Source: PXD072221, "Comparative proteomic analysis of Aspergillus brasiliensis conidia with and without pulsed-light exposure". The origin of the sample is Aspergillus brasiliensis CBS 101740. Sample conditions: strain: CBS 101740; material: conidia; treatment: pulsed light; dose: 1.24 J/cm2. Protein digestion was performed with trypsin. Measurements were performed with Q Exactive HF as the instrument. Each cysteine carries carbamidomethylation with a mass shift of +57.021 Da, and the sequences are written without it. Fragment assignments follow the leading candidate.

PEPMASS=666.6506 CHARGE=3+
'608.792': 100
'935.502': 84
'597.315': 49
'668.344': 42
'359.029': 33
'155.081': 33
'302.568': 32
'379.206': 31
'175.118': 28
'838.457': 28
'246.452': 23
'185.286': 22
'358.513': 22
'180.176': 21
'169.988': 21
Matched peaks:
155.081  internal-PG
175.118  y1
379.206  y3
597.315  y5
668.344  y6
838.457  y8
935.502  y9
Putative IDs:
1. GQDFAEATNEPGLAFAFGR [strong]
Mods: none
Molecular formula: C89H128N24O29
Theoretical neutral mass: 1996.9279 Da
Precursor mass error: +1.0 ppm
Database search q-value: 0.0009
Protein match: saccharopepsin (ASPBRDRAFT_203769, A0A1L9UWL2)
Taxon: Aspergillus brasiliensis
Measured neutral mass: 1996.930 Da
Order not fixed by the main ion series: G1-E10, G12-L13, F15-A16, F17-G18